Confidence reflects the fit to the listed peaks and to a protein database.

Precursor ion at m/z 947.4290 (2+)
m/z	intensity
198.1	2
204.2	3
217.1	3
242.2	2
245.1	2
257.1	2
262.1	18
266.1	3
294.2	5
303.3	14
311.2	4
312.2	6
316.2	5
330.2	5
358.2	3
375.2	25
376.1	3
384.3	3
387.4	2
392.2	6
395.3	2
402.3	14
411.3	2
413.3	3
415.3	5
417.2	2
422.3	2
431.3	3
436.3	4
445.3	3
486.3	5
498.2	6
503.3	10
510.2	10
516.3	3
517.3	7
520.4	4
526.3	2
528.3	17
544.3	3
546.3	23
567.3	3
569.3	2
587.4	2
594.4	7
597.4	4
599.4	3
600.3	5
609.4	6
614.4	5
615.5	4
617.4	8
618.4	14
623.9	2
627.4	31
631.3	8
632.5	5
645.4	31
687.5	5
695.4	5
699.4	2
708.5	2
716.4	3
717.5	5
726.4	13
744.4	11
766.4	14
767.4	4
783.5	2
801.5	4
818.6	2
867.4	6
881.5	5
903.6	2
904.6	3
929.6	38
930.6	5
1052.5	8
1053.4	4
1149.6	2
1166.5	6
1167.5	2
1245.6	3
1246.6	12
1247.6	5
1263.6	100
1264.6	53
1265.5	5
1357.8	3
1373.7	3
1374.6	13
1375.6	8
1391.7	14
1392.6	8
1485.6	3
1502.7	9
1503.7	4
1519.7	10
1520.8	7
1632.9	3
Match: M(ox)NLQQPNGNDATGTFNR, probability 0.99
Mods: oxidation on M1; Chemical formula: C76H120N26O29S; Calculated monoisotopic mass: 1892.8435 Da; Mass error: -0.0 ppm; Precursor neutral mass: 1892.843 Da; Order not shown by the fragments: M1-N2, N9-D10, G13-T14, F15-R17
Ion assignments:
245.1: b2-NH3
262.1: b2
358.2: b3-NH3
375.2: b3
376.1: b3 13C
436.3: y3
486.3: b4-NH3
498.2: y9²⁺
503.3: b4
520.4: y4-NH3
594.4: y5
614.4: b5-NH3
631.3: b5
695.4: y6
766.4: y7
767.4: y7 13C
1052.5: y10
1053.4: y10 13C
1149.6: y11-NH3
1166.5: y11
1167.5: y11 13C
1245.6: y12-H2O
1246.6: y12-NH3
1247.6: y12-NH3 13C
1263.6: y12
1264.6: y12 13C
1373.7: y13-H2O
1374.6: y13-NH3
1375.6: y13-NH3 13C
1391.7: y13
1392.6: y13 13C
1502.7: y14-NH3
1503.7: y14-NH3 13C
1519.7: y14
1520.8: y14 13C
1632.9: y15

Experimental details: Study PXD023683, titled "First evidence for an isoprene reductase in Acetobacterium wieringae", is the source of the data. The sample: organism: enrichment culture (Acetobacterium wieringae and Comamonas sp.); material: cells; medium: H2/bicarbonate minimal medium; treatment: no isoprene; time: 10 days. Digest: trypsin. The instrument in this experiment was Orbitrap Fusion Lumos; ions were fragmented by HCD. Fragment tolerance: 0.5 m/z.